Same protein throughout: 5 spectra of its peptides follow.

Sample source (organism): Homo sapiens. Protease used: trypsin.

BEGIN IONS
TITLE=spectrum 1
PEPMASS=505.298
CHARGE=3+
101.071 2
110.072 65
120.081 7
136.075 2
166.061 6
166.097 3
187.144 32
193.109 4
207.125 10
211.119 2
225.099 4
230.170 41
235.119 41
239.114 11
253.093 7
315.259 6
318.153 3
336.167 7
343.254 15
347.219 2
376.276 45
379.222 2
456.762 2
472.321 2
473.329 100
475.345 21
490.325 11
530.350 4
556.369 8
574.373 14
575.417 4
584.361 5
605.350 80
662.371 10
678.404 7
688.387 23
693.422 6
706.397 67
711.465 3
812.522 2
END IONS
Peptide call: (+229.16)-LFDTPHTPK(+229.16)
How sure: 99%
Ion assignments:
- imm. H, 110.07
- imm. F, 120.08
- PH-28 internal, 207.13
- HT-28 internal, 211.12
- whole tag, 230.17
- PH internal, 235.12
- HT internal, 239.11
- a1, 315.26
- TPH internal, 336.17
- b1, 343.25
- y4-18(2+), 347.22
- y1, 376.28
- y2, 473.33
- b2, 490.33
- y3-18, 556.37
- y3, 574.37
- b3, 605.35
- a4, 678.40
- b4-18, 688.39
- y4-18, 693.42
- b4, 706.40

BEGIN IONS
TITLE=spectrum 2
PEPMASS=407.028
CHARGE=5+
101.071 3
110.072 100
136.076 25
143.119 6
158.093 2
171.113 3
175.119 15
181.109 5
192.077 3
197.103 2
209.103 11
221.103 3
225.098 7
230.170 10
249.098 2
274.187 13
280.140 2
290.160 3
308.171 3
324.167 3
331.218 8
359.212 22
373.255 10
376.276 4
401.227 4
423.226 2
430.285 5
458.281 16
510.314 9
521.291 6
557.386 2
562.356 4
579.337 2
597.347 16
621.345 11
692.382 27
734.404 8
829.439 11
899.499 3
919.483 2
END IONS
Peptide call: (+229.16)-EVYAHAVLGQHSHVVR
How sure: 99%
Ion assignments:
- imm. Q, 101.07
- imm. H, 110.07
- imm. Y, 136.08
- AV-28 internal, 143.12
- y1-17, 158.09
- AV internal, 171.11
- y1, 175.12
- AH-28 internal, 181.11
- HS-28 internal, 197.10
- AH internal, 209.10
- HS internal, 225.10
- whole tag, 230.17
- y2, 274.19
- AHA internal, 280.14
- HAV internal, 308.17
- SHV internal, 324.17
- a1, 331.22
- b1, 359.21
- y3, 373.26
- y7-17(2+), 423.23
- a2, 430.29
- b2, 458.28
- y4, 510.31
- y5-18, 579.34
- y5, 597.35
- b3, 621.35
- b4, 692.38
- y6, 734.40
- b5, 829.44
- y8, 919.48

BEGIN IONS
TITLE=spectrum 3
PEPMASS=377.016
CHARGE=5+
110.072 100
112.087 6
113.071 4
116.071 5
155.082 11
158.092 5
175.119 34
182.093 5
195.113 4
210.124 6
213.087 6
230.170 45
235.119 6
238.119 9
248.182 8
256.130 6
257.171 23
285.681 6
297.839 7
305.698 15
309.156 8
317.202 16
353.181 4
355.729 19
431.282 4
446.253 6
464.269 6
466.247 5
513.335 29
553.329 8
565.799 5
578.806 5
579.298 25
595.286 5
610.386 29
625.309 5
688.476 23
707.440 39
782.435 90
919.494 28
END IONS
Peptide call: (+229.16)-SPRPDHPGTPPHK(+229.16)
How sure: 99%
Ion assignments:
- imm. H, 110.07
- imm. R-17, 112.09
- PG internal, 155.08
- PP internal, 195.11
- PD internal, 213.09
- whole tag, 230.17
- HP internal, 235.12
- PGT-18 internal, 238.12
- PGT internal, 256.13
- y2(2+), 257.17
- b3(2+), 285.68
- y3(2+), 305.70
- b1, 317.20
- PGTP internal, 353.18
- y2, 513.34
- b3-17, 553.33
- b9-18(2+), 578.81
- b9-17(2+), 579.30
- y3, 610.39
- y4, 707.44
- b5, 782.44
- b6, 919.49

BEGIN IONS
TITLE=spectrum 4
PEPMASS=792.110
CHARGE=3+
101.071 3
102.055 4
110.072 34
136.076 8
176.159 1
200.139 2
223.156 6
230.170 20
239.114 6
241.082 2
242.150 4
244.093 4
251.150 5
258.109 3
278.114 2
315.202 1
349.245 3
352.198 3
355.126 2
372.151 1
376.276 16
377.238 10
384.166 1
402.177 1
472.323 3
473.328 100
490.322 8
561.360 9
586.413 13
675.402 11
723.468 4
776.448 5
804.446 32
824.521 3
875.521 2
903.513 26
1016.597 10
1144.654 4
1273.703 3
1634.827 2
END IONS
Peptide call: (+229.16)-FLANEVLQENYTHLPK(+229.16)
How sure: 99%
Ion assignments:
- imm. Q, 101.07
- imm. E, 102.06
- imm. H, 110.07
- imm. Y, 136.08
- HL-28 internal, 223.16
- whole tag, 230.17
- TH internal, 239.11
- LQ internal, 242.15
- NE internal, 244.09
- HL internal, 251.15
- QE internal, 258.11
- NY internal, 278.11
- a1, 349.25
- THL internal, 352.20
- QEN internal, 372.15
- y1, 376.28
- b1, 377.24
- YTH-18 internal, 384.17
- YTH internal, 402.18
- y2, 473.33
- b2, 490.32
- b3, 561.36
- y3, 586.41
- b4, 675.40
- y4, 723.47
- a5, 776.45
- b5, 804.45
- y5, 824.52
- a6, 875.52
- b6, 903.51
- b7, 1016.60
- b8, 1144.65
- b9, 1273.70
- b12-17, 1634.83

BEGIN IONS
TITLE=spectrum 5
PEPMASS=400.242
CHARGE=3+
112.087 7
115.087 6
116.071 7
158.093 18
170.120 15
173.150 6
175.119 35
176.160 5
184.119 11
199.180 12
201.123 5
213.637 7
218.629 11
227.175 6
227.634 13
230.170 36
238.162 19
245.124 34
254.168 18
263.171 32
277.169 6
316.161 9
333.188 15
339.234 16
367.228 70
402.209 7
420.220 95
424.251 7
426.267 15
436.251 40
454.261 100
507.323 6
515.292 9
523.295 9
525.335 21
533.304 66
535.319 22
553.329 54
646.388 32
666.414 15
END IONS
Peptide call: (+229.16)-HSVLLSASR
How sure: 99%
Ion assignments:
- imm. R-17, 112.09
- y1-17, 158.09
- y1, 175.12
- b1(2+), 184.12
- LL-28 internal, 199.18
- LS internal, 201.12
- b2-18(2+), 218.63
- LL internal, 227.18
- b2(2+), 227.63
- whole tag, 230.17
- y2-17, 245.12
- b3(2+), 277.17
- y3-17, 316.16
- y3, 333.19
- a1, 339.23
- b1, 367.23
- y4-18, 402.21
- y4, 420.22
- a2, 426.27
- b2-18, 436.25
- b2, 454.26
- y5-18, 515.29
- a3, 525.34
- y5, 533.30
- b3-18, 535.32
- b3, 553.33
- y6, 646.39
- b4, 666.41

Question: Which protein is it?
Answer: Wee1-like protein kinase (WEE1, P30291).

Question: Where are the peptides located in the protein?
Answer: SPRPDHPGTPPHK (165-177), LFDTPHTPK (184-192), EVYAHAVLGQHSHVVR (346-361), FLANEVLQENYTHLPK (482-497), HSVLLSASR (566-574).

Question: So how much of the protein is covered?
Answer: 10% of the protein: 63 of 646 residues.